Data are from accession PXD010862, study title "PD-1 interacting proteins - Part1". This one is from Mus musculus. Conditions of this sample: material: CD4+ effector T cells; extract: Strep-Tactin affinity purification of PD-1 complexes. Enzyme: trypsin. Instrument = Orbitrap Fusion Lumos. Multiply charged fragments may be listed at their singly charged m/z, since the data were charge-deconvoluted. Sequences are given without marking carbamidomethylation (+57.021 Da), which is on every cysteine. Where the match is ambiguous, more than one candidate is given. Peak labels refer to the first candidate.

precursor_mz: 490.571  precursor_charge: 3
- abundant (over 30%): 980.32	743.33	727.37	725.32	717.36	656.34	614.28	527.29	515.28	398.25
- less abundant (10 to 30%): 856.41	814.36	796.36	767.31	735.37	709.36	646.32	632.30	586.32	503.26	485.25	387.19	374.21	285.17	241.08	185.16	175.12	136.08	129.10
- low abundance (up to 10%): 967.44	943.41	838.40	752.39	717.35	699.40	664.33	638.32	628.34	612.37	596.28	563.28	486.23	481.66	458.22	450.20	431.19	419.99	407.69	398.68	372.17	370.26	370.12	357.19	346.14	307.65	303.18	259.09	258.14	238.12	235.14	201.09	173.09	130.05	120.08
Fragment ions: b5+ at 656.34, y6+ at 743.33, y5+ at 614.28, b4+ at 527.29, b6+ at 727.37, y6-H2O+ at 725.32, b3+ at 398.25, b7+ at 856.41, y7+ at 814.36, y4-H2O+ at 485.25, y3+ at 374.21, internal EE(-18.01) at 241.08, b6-H2O+ at 709.36, y4+ at 503.26, y1+ at 175.12, y7-H2O+ at 796.36, b2+ at 285.17, b7-H2O+ at 838.40, y8+ at 943.41, y4-NH3+ at 486.23, y5-H2O+ at 596.28, y3-NH3+ at 357.19, y6++ at 372.17, a5+ at 628.34, b5-H2O+ at 638.32, y2+ at 303.18, internal EA at 201.09, b8+ at 967.44, y7++ at 407.69, internal EE at 259.09, a3+ at 370.26, internal EE(-18.01)E at 370.12, internal EA-CO at 173.09, y7-H2O++ at 398.68, y5++ at 307.65
Best match: RQLEEAEE(-18.01)EAQR
Estimated probability: 80%
Close rivals: RQLEEAE(-18.01)EEAQR [5%]
Protein: Myosin-9 (Myh9, Q8VDD5)
Position in protein: 1877-1888
Species: Mus musculus
Precursor neutral mass: 1468.691 Da